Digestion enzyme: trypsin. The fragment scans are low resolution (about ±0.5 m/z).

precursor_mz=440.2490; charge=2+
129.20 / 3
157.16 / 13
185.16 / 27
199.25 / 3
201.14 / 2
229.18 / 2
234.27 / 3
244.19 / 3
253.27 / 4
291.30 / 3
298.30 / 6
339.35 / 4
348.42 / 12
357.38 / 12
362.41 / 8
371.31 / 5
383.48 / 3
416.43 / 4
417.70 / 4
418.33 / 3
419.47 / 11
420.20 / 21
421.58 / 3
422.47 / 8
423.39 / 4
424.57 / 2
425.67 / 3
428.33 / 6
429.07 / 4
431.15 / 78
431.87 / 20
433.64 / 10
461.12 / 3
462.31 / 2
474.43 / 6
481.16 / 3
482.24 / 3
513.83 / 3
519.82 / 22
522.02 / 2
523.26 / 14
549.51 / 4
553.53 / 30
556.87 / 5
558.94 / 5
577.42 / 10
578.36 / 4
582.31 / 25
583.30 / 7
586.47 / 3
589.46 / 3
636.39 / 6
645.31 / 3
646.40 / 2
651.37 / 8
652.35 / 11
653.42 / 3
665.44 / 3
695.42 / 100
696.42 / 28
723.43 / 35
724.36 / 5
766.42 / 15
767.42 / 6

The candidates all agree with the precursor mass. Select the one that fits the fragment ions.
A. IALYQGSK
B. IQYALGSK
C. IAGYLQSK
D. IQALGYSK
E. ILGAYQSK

Answer A: IALYQGSK.

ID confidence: almost certain
Fragment matches: y2+ 234.27 | y3+ 291.30 | y5+ 582.31 | y6+ 695.42 | y6++ 348.42 | y7+ 766.42 | b2+ 185.16 | b3+ 298.30 | b5+ 589.46 | b6+ 646.40 | y1-H2O+ 129.20 | a2+ 157.16 | precursor-H2O++ 431.15 | y5+ iso1 583.30 | y6+ iso1 696.42 | y7+ iso1 767.42